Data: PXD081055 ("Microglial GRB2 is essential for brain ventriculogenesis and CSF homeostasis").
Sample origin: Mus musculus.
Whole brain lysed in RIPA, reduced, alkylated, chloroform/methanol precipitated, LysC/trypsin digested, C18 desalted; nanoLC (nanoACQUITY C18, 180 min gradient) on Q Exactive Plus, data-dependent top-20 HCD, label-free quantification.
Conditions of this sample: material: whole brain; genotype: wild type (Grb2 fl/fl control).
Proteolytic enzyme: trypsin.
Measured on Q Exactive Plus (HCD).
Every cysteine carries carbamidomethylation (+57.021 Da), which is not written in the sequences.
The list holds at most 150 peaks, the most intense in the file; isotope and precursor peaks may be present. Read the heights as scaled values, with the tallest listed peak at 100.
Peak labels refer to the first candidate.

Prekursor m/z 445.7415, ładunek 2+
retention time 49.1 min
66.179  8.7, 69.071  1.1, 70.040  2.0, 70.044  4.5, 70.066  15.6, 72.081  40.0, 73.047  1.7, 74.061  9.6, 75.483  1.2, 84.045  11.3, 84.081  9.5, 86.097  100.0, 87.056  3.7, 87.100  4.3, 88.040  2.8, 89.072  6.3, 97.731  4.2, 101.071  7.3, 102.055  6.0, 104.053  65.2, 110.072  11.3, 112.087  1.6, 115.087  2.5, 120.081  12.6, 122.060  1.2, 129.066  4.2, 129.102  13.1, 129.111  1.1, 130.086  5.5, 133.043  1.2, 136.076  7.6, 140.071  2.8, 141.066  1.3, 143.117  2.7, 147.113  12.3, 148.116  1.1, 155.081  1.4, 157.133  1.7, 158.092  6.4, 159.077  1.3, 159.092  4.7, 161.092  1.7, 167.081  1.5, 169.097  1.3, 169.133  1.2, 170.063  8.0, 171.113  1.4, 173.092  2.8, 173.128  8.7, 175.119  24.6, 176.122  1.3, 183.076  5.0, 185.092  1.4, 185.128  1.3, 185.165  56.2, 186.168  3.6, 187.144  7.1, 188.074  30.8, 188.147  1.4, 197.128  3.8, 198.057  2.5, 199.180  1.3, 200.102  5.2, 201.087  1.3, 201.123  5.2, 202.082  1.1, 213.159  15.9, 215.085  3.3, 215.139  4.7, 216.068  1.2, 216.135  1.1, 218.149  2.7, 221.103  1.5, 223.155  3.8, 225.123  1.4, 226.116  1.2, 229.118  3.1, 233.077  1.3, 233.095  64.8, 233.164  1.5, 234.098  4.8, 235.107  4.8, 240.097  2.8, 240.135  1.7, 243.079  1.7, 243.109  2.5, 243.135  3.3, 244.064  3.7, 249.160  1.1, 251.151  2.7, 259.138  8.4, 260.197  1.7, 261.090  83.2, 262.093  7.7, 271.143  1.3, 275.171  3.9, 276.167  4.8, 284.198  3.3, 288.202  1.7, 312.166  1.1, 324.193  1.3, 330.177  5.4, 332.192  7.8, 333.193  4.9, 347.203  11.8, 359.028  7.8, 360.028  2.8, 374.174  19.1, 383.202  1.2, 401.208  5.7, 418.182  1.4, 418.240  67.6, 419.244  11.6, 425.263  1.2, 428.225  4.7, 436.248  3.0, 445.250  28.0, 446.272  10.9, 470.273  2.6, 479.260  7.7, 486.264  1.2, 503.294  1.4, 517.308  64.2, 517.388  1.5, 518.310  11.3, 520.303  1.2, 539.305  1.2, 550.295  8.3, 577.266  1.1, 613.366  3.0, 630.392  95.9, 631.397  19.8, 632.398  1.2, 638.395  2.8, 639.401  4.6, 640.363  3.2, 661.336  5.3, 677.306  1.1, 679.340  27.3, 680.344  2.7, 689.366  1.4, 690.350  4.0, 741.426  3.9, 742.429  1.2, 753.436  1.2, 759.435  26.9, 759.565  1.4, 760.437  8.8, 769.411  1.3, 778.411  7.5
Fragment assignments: 175.119 (y(1) +R) | 276.167 (y(2) +T) | 347.203 (y(3) +A) | 418.240 (y(4) +A) | 517.308 (y(5) +V) | 630.392 (y(6) +L) | 759.435 (y(7) +E) | 261.090 (b(2) +ME) | 374.174 (b(3) +L) | 158.092 (y(1)-NH3) | 259.138 (y(2)-NH3) | 330.177 (y(3)-NH3) | 613.366 (y(6)-NH3) | 741.426 (y(7)-H2O) | 243.079 (b(2)-H2O) | 233.095 (a(2)) | 143.117 (int VA-CO) | 155.081 (int AT-H2O) | 171.113 (int VA) | 173.092 (int AT) | 185.165 (int LV-CO) | 213.159 (int LV) | 215.139 (int EL-CO) | 225.123 (int EL-H2O) | 243.135 (int EL) | 284.198 (int LVA) | 72.081 (imm. V) | 74.061 (imm. T) | 84.045 (imm. E-H2O) | 86.097 (imm. L/I) | 102.055 (imm. E) | 104.053 (imm. M) | 112.087 (imm. R-NH3) | 87.100 (imm. L/I iso1) | 176.122 (y(1) iso1) | 186.168 (int LV-CO iso1) | 234.098 (a(2) iso1) | 262.093 (b(2) iso1) | 419.244 (y(4) iso1) | 518.310 (y(5) iso1) | 631.397 (y(6) iso1) | 632.398 (y(6) iso2) | 742.429 (y(7)-H2O iso1) | 760.437 (y(7) iso1)
Proposed peptide: MELVAATR - 99%
Modifications: none; Calculated monoisotopic mass: 889.4691 Da; Matched intensity: 66%; Bonds covered: 7 of 7; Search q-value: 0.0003; Source protein: Protein tweety homolog 1 (Ttyh1, Q9D3A9); Neutral mass: 889.468 Da; Stretches of unproven order: none